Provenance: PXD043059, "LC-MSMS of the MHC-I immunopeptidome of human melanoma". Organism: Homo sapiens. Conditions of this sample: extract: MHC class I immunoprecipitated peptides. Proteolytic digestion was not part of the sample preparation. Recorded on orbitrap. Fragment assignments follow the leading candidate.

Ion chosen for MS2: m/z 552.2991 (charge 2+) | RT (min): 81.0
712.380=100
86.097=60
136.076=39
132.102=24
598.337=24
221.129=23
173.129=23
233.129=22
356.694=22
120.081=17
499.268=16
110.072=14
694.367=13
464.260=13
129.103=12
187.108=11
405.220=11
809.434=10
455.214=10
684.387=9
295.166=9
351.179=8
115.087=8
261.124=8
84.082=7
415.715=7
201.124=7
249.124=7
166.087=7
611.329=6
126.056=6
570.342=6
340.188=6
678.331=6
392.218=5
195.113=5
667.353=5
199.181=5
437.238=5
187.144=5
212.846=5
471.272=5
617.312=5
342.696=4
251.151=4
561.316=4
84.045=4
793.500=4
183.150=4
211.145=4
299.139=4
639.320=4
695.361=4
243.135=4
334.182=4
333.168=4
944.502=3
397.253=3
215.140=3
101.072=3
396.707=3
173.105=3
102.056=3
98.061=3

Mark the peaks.
132.102 [y1], 295.166 [y2], 392.218 [y3], 249.124 [b2], 499.268 [b4], 598.337 [b5], 712.380 [b6], 356.694 [b6^2], 809.434 [b7], 405.220 [b7^2], 694.367 [b6-H2O], 396.707 [b7-NH3^2], 221.129 [a2], 471.272 [a4], 570.342 [a5], 684.387 [a6], 233.129 [internal-PY-CO], 251.151 [internal-LH], 261.124 [internal-PY], 351.179 [internal-HVN], 464.260 [internal-LHVN], 86.097 [immonium L/I], 110.072 [immonium H], 120.081 [immonium F], 136.076 [immonium Y]

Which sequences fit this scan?
TFLHVNPYI - 99%

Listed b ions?
b2, b4, b5, b6 and b7.